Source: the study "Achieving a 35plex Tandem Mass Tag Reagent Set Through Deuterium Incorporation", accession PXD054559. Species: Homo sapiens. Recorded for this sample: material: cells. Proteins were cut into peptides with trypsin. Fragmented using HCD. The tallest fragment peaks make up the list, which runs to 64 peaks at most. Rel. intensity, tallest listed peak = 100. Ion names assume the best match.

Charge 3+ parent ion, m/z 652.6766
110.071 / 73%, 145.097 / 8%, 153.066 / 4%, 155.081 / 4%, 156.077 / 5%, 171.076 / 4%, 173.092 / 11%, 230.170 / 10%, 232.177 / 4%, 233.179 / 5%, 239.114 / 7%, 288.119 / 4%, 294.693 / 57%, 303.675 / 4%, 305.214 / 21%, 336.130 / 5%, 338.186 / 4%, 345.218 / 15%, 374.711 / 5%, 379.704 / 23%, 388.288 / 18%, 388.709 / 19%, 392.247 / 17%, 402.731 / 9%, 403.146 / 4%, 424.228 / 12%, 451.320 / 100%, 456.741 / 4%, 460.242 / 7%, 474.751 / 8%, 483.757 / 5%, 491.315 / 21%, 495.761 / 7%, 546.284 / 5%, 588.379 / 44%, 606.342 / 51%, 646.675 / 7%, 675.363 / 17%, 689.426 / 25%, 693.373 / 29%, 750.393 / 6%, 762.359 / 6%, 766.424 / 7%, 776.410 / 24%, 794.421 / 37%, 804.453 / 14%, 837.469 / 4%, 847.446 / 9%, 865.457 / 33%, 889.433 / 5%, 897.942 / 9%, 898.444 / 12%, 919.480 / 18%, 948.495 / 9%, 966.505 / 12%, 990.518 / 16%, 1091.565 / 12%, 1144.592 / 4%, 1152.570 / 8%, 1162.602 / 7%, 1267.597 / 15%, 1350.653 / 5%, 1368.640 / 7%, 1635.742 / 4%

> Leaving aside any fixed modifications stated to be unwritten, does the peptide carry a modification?
Modified: yes (a TMTpro tag on the N-terminus and a TMTpro tag on K13).

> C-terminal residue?
Lysine, i.e. K.

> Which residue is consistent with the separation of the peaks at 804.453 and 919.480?
Measured gap 115.027 versus residue mass 115.027: a match to aspartate (D).

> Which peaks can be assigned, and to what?
451.320 y1, 588.379 y2, 294.693 y2^2, 689.426 y3, 345.218 y3^2, 804.453 y4, 402.731 y4^2, 919.480 y5, 460.242 y5^2, 990.518 y6, 495.761 y6^2, 1091.565 y7, 546.284 y7^2, 1162.602 y8, 392.247 b1, 491.315 b2, 606.342 b3, 693.373 b4, 794.421 b5, 865.457 b6, 966.505 b7, 1152.570 b9, 1267.597 b10, 1368.640 b11, 1144.592 y8-18, 675.363 b4-18, 776.410 b5-18, 847.446 b6-18, 948.495 b7-18, 766.424 a5, 837.469 a6, 646.675 p-18^3, 145.097 int. TA-28, 155.081 int. TA-18, 173.092 int. TA, 239.114 int. TH, 288.119 int. TAD, 403.146 int. TADD, 110.071 imm H, 305.214 intact tag

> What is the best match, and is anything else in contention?
[TMTpro]-SVDSTATADDTHK[TMTpro]
Posterior probability: 99%
Lower-ranked matches: none in contention

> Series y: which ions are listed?
y1, y2, y3, y4, y5, y6, y7 and y8.